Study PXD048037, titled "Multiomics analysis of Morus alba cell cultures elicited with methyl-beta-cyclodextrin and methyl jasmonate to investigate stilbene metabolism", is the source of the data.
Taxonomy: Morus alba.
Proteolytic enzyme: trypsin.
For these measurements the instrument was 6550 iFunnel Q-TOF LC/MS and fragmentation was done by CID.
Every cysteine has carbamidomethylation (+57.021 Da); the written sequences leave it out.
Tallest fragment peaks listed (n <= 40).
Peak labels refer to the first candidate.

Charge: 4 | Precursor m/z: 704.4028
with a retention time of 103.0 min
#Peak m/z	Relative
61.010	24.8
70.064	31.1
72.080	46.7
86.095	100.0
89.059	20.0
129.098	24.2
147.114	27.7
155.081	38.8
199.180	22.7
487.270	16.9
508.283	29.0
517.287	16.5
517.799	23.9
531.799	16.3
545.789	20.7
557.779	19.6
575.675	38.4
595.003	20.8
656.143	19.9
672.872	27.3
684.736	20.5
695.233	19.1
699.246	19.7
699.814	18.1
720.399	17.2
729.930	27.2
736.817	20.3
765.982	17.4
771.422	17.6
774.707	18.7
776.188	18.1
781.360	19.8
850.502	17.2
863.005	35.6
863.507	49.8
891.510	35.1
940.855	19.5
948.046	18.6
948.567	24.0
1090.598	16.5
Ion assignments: -
ID: no confident match
Observed mass: 2813.582 Da